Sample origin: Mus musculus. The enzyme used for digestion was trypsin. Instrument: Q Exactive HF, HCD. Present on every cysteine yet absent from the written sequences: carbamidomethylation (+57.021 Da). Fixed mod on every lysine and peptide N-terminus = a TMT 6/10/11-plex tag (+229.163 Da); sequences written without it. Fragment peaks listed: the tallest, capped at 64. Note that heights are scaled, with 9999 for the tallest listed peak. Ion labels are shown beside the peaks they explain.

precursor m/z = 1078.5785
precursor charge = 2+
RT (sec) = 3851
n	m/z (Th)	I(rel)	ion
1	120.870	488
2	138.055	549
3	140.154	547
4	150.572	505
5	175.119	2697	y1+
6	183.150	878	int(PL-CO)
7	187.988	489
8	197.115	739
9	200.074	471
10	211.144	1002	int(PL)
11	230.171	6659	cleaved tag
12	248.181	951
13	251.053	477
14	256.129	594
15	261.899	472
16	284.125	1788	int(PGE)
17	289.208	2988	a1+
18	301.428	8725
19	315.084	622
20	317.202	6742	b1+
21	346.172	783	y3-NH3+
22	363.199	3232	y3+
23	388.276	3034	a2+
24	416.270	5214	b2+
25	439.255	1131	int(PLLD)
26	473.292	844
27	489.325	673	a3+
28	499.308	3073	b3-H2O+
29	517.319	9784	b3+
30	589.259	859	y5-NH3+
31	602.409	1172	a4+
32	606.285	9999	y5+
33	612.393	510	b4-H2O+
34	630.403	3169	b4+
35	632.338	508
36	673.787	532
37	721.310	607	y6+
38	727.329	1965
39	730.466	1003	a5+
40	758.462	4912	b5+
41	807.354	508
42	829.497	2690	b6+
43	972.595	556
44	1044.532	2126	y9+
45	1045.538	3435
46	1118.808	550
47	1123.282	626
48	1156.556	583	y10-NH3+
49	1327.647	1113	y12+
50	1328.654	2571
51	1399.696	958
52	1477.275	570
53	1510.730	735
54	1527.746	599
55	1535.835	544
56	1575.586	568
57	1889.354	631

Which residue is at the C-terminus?
R (arginine).

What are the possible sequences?
SVTIQAPGEPLLDNESTR
Confidence: 99%
Alternative assignments: none found

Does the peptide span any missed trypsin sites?
The peptide contains none.